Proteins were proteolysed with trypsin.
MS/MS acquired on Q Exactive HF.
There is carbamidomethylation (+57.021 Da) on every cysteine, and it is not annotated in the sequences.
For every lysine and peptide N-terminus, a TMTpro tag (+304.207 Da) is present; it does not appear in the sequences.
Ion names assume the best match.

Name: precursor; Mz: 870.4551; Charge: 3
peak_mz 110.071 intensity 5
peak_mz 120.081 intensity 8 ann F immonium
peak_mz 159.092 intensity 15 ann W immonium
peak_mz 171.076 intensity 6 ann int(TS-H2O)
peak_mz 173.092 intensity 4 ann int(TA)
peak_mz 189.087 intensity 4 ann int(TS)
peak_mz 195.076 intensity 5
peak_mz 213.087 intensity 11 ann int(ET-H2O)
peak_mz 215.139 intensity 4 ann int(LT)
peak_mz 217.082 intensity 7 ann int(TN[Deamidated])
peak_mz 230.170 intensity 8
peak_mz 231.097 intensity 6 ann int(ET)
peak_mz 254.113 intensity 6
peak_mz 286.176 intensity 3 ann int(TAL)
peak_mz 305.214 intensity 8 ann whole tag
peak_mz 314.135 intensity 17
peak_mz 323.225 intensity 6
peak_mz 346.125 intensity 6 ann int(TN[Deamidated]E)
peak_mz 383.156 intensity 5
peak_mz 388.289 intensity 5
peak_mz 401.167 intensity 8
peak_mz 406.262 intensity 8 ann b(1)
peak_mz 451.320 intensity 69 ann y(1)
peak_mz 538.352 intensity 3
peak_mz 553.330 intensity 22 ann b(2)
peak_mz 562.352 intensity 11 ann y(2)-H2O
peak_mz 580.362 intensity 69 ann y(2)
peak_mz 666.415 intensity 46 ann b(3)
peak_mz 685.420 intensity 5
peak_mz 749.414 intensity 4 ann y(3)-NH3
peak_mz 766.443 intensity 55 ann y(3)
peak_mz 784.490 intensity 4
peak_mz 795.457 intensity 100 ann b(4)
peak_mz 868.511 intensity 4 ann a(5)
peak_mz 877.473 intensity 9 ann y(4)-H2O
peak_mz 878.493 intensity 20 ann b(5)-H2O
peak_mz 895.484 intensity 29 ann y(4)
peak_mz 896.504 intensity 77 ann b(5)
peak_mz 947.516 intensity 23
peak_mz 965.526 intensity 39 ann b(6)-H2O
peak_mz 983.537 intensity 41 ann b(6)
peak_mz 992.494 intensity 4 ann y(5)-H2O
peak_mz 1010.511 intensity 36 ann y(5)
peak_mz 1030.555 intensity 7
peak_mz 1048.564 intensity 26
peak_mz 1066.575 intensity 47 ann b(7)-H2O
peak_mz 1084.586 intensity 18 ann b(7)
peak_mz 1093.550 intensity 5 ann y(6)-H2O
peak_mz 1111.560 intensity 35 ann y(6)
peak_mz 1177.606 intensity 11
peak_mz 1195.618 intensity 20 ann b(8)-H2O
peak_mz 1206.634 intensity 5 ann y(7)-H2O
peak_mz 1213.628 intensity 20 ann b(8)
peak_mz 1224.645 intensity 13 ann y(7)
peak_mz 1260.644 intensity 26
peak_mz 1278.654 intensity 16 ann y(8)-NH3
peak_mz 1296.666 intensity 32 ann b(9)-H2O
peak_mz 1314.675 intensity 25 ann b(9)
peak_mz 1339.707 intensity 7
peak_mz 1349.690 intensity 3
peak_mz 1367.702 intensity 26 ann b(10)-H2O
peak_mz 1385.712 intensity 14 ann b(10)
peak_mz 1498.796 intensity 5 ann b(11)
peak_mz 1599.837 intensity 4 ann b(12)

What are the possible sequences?
TFLETSTETALTN[Deamidated]EWEK
Confidence in the match: very strong

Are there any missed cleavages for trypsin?
Missed sites: 0.